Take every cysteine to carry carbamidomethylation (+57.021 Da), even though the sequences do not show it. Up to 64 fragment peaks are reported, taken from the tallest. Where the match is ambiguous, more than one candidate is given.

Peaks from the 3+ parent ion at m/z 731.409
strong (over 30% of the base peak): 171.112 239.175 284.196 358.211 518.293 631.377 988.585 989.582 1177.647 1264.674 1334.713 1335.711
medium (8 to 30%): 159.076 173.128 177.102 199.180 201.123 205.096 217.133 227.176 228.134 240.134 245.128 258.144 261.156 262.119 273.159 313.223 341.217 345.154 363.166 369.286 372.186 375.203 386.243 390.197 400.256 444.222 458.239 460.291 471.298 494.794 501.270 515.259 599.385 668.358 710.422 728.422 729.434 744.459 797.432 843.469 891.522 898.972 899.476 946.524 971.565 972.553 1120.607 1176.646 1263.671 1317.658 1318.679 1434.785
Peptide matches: {"IGLLGFGTVASGMPFLLKENK": "99%"}
PTMs: none
Elemental formula: C102H166N24O27S
Theoretical neutral mass: 2191.2075 Da
Bond coverage: 12 of 20
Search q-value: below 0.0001
Neutral mass: 2191.205 Da
Labelled peaks: 989.582 = y8 M+1; 284.196 = b3; 988.585 = y8; 171.112 = b2; 518.293 = y4; 1334.713 = y12; 358.211 = internal PFL; 631.377 = y5; 1177.647 = y10 M+1; 261.156 = y2; 1263.671 = y11; 744.459 = y6; 390.197 = y3; 1176.646 = y10; 240.134 = internal GTV-H2O; 372.186 = y3-H2O; 494.794 = y8++; 341.217 = internal GLLG; 971.565 = y8-NH3; 363.166 = internal GFGT; 375.203 = internal LGFG; 891.522 = y7; 262.119 = internal GFG; 501.270 = y4-NH3; 258.144 = internal GTV; 471.298 = internal PFLL

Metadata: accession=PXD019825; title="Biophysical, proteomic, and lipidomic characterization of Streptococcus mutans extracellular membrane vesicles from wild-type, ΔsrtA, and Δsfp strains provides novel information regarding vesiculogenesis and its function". The sample was sourced from Streptococcus mutans serotype C. Experimental condition: material: cytoplasmic membrane; medium: Terleckyj defined medium; genotype: srtA deletion. For digestion, trypsin was used. Data acquired on Q Exactive HF.